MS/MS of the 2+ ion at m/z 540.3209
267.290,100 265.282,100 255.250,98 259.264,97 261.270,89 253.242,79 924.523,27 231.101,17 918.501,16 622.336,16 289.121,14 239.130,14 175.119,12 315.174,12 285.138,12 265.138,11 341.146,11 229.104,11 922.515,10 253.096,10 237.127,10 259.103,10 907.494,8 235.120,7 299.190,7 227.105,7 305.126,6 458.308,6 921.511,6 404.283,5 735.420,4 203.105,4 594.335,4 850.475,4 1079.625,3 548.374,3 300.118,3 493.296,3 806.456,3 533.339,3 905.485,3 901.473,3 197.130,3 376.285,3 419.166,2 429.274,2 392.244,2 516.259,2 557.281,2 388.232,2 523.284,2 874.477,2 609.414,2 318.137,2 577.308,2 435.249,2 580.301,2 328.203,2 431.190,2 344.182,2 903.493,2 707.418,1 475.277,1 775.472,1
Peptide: (tmtpro)-STELAVR, probability 75% / other, probability 25%
Ions assigned:
267.290,100(unassigned) 265.282,100(unassigned) 255.250,98(unassigned) 259.264,97(unassigned) 261.270,89(unassigned) 253.242,79(unassigned) 924.523,27(unassigned) 231.101,17(unassigned) 918.501,16(unassigned) 622.336,16(b3) 289.121,14(unassigned) 239.130,14(unassigned) 175.119,12(y1) 315.174,12(unassigned) 285.138,12(unassigned) 265.138,11(unassigned) 341.146,11(unassigned) 229.104,11(unassigned) 922.515,10(unassigned) 253.096,10(unassigned) 237.127,10(unassigned) 259.103,10(unassigned) 907.494,8(unassigned) 235.120,7(unassigned) 299.190,7(unassigned) 227.105,7(unassigned) 305.126,6(unassigned) 458.308,6(y4) 921.511,6(unassigned) 404.283,5(unassigned) 735.420,4(b4) 203.105,4(unassigned) 594.335,4(a3) 850.475,4(unassigned) 1079.625,3(unassigned) 548.374,3(unassigned) 300.118,3(unassigned) 493.296,3(b2) 806.456,3(b5) 533.339,3(unassigned) 905.485,3(unassigned) 901.473,3(unassigned) 197.130,3(unassigned) 376.285,3(unassigned) 419.166,2(unassigned) 429.274,2(unassigned) 392.244,2(b1) 516.259,2(unassigned) 557.281,2(unassigned) 388.232,2(unassigned) 523.284,2(unassigned) 874.477,2(unassigned) 609.414,2(unassigned) 318.137,2(unassigned) 577.308,2(unassigned) 435.249,2(unassigned) 580.301,2(unassigned) 328.203,2(unassigned) 431.190,2(unassigned) 344.182,2(unassigned) 903.493,2(unassigned) 707.418,1(unassigned) 475.277,1(unassigned) 775.472,1(unassigned)

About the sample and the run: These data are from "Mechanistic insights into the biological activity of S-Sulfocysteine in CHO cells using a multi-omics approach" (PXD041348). The sample was sourced from Cricetulus griseus. Recorded for this sample: run type: fraction series; strain: CHO-K1 GS; material: cells; extract: tryptic peptides, high pH reversed-phase fraction; fraction: fraction 2. Proteins were subjected to digestion with trypsin. Acquisition was done on timsTOF Pro.